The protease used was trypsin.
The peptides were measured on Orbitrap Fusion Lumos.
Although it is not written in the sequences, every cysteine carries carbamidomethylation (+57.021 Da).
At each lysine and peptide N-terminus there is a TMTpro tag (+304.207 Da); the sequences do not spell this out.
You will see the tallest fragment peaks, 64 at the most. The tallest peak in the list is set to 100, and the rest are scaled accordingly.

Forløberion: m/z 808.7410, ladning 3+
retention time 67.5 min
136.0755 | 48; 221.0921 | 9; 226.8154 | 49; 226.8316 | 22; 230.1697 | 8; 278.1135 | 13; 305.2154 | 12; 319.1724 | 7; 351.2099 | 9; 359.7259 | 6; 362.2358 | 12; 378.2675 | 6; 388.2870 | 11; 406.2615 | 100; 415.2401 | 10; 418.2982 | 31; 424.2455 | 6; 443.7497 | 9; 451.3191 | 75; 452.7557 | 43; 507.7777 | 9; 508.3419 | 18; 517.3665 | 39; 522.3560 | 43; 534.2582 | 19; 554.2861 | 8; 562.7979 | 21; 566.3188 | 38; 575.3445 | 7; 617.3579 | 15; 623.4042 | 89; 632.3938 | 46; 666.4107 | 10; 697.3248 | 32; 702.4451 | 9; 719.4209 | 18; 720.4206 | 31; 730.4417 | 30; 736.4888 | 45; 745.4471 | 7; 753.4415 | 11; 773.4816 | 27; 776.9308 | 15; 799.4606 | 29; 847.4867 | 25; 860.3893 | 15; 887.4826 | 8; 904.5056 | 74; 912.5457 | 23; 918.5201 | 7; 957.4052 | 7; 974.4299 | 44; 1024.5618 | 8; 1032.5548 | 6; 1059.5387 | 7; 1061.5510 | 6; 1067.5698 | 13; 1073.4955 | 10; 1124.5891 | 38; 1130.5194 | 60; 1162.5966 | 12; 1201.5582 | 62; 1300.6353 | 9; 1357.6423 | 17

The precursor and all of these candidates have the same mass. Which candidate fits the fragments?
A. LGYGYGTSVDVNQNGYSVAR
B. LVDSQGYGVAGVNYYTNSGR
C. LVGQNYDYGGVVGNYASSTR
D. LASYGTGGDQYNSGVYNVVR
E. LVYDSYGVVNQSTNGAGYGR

Choose B, LVDSQGYGVAGVNYYTNSGR. How many b and y ions match? 2 for A, 18 for B, 3 for C, 1 for D and 2 for E.

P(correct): 99%
Annotation: b6 (904.5056); y11 (1201.5582); y10 (1130.5194); imm Y (136.0755); b3 (632.3938); y8 (974.4299); b2 (517.3665); b8 (1124.5891); y6 (697.3248); b1 (418.2982); b5 (847.4867); y5 (534.2582); b4 (719.4209); y13 (1357.6423); y7 (860.3893); internal GYG (278.1135); b7 (1067.5698); tag ion (305.2154); y9 (1073.4955); y12 (1300.6353); b6-17 (887.4826); y8-17 (957.4052); y3 (319.1724)